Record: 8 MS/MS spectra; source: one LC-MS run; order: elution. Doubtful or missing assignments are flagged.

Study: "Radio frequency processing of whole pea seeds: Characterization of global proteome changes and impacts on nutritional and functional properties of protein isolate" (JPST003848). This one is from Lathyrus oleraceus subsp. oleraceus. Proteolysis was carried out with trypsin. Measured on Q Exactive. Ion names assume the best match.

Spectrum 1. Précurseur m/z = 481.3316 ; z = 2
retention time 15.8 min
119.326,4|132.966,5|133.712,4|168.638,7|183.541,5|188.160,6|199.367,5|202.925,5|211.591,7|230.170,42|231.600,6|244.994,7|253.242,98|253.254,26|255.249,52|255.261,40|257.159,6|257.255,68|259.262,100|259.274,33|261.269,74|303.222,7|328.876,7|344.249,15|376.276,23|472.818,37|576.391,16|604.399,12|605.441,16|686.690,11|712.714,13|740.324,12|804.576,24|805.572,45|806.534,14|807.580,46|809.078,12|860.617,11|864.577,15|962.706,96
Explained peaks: none made
Matches: no confident match

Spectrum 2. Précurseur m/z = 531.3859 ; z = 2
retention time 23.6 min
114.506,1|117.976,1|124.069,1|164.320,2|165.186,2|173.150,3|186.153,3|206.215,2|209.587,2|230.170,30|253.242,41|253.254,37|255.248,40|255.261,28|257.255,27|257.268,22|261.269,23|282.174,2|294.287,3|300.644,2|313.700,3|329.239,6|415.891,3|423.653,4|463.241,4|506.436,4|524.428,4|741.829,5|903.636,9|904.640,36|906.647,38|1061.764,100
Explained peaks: none made
Matches: none found

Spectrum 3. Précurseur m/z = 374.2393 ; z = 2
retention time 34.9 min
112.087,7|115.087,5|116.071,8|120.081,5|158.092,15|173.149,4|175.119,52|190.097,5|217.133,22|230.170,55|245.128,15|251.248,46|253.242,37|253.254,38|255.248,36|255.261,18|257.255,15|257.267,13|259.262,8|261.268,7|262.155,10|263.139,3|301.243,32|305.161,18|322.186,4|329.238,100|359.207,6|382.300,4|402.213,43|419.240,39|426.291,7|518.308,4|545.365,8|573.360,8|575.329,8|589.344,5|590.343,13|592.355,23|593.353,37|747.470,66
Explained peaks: none made
Matches: none found

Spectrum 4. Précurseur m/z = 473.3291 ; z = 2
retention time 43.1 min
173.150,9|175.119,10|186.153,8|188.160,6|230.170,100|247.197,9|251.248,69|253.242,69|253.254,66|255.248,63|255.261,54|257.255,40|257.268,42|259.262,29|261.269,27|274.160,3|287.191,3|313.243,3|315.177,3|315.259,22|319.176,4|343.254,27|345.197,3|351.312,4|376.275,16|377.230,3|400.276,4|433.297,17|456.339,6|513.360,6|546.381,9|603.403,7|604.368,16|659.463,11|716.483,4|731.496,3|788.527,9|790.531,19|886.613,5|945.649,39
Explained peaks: none made
Matches: no reliable match

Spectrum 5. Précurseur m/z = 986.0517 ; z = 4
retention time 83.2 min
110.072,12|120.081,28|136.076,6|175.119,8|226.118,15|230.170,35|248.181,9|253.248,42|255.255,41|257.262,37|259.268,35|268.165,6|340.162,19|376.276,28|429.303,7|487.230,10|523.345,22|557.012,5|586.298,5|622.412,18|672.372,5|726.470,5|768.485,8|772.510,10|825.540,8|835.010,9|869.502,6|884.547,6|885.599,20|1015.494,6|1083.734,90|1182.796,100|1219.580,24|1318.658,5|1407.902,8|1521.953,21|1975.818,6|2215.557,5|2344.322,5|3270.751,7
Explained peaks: none made
Matches: unassigned

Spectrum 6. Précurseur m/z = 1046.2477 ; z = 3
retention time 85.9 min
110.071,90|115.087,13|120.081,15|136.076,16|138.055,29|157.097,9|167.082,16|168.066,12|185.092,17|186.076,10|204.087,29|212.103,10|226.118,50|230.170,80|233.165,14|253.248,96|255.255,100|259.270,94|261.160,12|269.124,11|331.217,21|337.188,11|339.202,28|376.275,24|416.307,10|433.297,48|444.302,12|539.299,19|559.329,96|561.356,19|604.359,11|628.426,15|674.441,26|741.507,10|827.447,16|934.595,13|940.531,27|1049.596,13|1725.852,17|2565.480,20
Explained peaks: none made
Matches: not identified

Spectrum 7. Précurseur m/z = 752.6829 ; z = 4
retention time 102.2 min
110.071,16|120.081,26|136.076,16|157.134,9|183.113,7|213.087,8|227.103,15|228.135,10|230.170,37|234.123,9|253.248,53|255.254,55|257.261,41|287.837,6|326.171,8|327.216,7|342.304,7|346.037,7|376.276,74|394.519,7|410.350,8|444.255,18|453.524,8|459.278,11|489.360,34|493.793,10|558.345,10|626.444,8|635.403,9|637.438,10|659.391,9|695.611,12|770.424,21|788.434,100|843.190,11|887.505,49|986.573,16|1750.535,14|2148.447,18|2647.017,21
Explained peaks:
376.276	y1
489.360	y2
459.278	b3
558.345	b4
659.391	b5
788.434	b6
887.505	b7
986.573	b8
770.424	b6-H2O
227.103	int PE
228.135	int IN
326.171	int PEV
120.081	imm. F
136.076	imm. Y
230.170	whole tag
Matches:
#1 [TMT6plex]-ATGVTEVVLAINYQPEVMLNFLK[TMT6plex]	probable, 90%
Molecular formula: C133[13C]8H229N29[15N]2O38S; Monoisotopic mass: 3006.6870 Da; Error: +5.2 ppm; Protein: mannose-1-phosphate guanylyltransferase (KIW84_021280, A0A9D5B9R5); Location: 111-133

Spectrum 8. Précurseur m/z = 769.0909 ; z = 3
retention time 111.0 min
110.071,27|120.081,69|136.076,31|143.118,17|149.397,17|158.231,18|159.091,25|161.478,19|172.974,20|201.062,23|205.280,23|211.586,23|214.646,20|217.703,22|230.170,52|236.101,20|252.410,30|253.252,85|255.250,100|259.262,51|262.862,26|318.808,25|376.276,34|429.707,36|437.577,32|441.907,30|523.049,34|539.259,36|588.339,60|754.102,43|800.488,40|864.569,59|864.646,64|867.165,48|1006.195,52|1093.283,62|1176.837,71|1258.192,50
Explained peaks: none made
Matches: unassigned